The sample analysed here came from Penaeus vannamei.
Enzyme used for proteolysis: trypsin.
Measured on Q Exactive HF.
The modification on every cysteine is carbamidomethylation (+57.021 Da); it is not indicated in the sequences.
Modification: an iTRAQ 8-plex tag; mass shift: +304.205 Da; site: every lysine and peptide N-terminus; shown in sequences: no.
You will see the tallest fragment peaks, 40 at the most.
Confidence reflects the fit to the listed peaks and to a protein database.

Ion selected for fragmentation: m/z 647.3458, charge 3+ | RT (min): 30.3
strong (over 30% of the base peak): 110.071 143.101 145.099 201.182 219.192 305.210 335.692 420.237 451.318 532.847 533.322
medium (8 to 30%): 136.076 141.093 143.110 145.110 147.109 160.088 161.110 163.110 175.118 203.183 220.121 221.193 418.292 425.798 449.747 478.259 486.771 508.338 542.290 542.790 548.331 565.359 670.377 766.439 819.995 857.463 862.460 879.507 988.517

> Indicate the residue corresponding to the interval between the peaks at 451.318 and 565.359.
Subtraction gives 114.041, which matches the residue mass of asparagine (N) (114.043).

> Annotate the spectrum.
y1 +K (451.32) | y2 +N (565.36) | y4 +YE (857.46) | b1 +N(deam) (420.24) | b2 +L (533.32) | b3 +H (670.38) | b3²⁺ (335.69) | b5²⁺ +ID (449.75) | b6²⁺ +G (478.26) | b7²⁺ +Q (542.29) | y2-NH3 (548.33) | b4-NH3 (766.44) | immonium H (110.07) | immonium Y (136.08) | whole tag (305.21) | b7²⁺ 13C (542.79)

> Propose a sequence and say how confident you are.
- N(deam)LHIDGQYENK (0.99)